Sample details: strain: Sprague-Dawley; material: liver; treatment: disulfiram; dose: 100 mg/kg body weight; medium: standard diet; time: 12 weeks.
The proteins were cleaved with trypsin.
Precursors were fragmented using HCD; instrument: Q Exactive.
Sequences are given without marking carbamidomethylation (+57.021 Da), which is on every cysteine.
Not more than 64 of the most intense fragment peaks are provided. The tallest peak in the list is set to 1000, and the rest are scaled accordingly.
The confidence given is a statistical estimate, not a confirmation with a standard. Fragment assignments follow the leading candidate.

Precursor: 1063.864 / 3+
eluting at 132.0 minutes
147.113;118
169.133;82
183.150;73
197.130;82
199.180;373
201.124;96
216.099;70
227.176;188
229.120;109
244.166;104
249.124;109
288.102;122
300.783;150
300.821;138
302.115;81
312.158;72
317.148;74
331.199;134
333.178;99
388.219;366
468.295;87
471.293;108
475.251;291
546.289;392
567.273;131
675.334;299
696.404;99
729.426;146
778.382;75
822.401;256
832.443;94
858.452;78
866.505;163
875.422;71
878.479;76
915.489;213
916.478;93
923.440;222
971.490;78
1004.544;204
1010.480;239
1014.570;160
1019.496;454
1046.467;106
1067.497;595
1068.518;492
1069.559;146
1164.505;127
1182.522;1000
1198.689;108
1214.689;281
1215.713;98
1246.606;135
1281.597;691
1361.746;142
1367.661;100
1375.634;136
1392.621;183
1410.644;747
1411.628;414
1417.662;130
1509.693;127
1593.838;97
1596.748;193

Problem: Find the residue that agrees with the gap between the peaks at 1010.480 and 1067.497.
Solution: Delta = 57.017; match: glycine (G) (residue mass 57.021).

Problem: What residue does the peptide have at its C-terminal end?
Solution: K (lysine).

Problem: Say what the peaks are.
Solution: 147.113 y(1), 169.133 PV-CO internal, 197.130 PV internal, 199.180 a(2), 201.124 IS internal, 216.099 SQ internal, 227.176 b(2), 229.120 y(5)-H2O^2+, 249.124 FT internal, 317.148 SQT internal, 331.199 y(3), 388.219 y(4), 475.251 y(5), 546.289 y(6), 675.334 y(7), 822.401 y(8), 832.443 b(16)-NH3^2+, 915.489 b(9)-H2O, 916.478 b(9)-NH3, 923.440 y(9), 1004.544 b(10), 1010.480 y(10), 1067.497 y(11), 1164.505 y(12)-H2O, 1182.522 y(12), 1214.689 b(12), 1281.597 y(13), 1361.746 b(13), 1392.621 y(14)-H2O, 1410.644 y(14), 1509.693 y(15), 1593.838 b(15), 1596.748 y(16)

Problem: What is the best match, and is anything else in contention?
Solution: LISQTGPVHAPIFTMSVEVDGSTFEASGPSK, probability 99%

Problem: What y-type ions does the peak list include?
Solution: y1, y3, y4, y5, y6, y7, y8, y9, y10, y11, y12, y13, y14, y15 and y16.

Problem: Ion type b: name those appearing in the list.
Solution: b2, b10, b12, b13 and b15.

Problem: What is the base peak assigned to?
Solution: m/z 1182.522 corresponds to y(12), i.e. the last 12 residues (DGSTFEASGPSK), charge 1+.